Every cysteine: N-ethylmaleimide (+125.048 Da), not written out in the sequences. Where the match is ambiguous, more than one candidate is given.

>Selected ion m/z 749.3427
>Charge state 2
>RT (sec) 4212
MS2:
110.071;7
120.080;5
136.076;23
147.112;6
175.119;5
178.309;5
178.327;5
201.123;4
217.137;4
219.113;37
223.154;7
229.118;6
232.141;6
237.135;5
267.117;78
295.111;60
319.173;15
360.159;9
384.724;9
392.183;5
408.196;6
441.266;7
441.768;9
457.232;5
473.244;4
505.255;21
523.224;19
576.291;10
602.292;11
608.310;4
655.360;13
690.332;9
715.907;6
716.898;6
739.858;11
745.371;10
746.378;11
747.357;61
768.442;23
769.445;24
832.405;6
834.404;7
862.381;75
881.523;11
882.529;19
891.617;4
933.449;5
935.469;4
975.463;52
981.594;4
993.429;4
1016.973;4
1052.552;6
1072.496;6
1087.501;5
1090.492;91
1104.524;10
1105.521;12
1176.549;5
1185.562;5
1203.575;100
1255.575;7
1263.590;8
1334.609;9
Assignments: 175.119 is y1 +R; 232.141 is y2 +G; 319.173 is y3 +S; 505.255 is y4 +W; 576.291 is y5 +A; 690.332 is y6 +N; 747.357 is y7 +G; 862.381 is y8 +D; 975.463 is y9 +L; 1090.492 is y10 +D; 1203.575 is y11 +L; 602.292 is y11^2+; 1334.609 is y12 +M; 295.111 is b2 +YM; 408.196 is b3 +L; 523.224 is b4 +D; 993.429 is b9; 1185.562 is y11-H2O; 267.117 is a2; 201.123 is int LD-CO; 229.118 is int LD; 360.159 is int MLD; 457.232 is int LDLD; 473.244 is int MLDL; 136.076 is imm Y
Assignment: YMLDLDGNAWSGR
Estimated probability: 99%
Modified residues: none | Molecular formula: C65H96N18O21S | Calculated monoisotopic mass: 1496.6718 Da | Precursor error: -0.6 ppm | Measured neutral mass: 1496.671 Da | Stretches of unproven order: none

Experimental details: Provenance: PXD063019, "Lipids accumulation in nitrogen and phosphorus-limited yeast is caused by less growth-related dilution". Organisms in this study: Yarrowia lipolytica and Rhodotorula toruloides. Conditions of this sample: strain: IFO0880; material: cells; method: label-free data-dependent acquisition, Orbitrap Fusion Lumos. Digest: trypsin. The fragments were produced by HCD.